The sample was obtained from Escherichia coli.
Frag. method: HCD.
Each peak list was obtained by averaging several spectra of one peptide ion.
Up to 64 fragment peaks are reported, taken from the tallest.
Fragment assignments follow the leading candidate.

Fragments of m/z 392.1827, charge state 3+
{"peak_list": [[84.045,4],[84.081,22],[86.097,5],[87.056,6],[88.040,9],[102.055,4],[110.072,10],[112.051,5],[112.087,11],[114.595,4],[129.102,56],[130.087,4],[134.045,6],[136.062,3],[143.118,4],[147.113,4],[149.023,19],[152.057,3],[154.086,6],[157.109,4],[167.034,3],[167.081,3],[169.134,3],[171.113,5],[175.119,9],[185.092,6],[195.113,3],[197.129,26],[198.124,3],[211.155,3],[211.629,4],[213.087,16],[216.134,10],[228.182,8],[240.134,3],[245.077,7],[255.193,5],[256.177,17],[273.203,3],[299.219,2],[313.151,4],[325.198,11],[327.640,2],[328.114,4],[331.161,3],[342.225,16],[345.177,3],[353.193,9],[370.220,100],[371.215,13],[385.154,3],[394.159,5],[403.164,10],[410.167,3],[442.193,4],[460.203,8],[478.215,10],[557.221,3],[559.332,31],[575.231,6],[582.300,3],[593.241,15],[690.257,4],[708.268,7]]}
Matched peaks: 134.045 y1 +D; 478.215 y4 +SKE; 593.241 y5 +D; 708.268 y6 +D; 403.164 y7^2+ +P; 256.177 b2 +RV; 370.220 b3 +N; 582.300 b5 +PD; 245.077 y2-H2O; 460.203 y4-H2O; 575.231 y5-H2O; 690.257 y6-H2O; 394.159 y7-H2O^2+; 353.193 b3-NH3; 228.182 a2; 342.225 a3; 313.151 DSK-H2O internal; 328.114 PDD internal; 331.161 DSK internal; 345.177 SKE internal; 84.045 E-H2O immonium; 84.081 K-NH3 immonium; 87.056 N immonium; 88.040 D immonium; 102.055 E immonium; 112.087 R-NH3 immonium
Best candidate: RVNPDDSKED
How sure: 99%
PTMs: none | Formula: C46H75N15O21 | Calculated monoisotopic mass: 1173.5262 Da | Cleavages seen: 6 of 9 | From protein: 30S ribosome-binding factor (rbfA, P0A7G2) | Species: Escherichia coli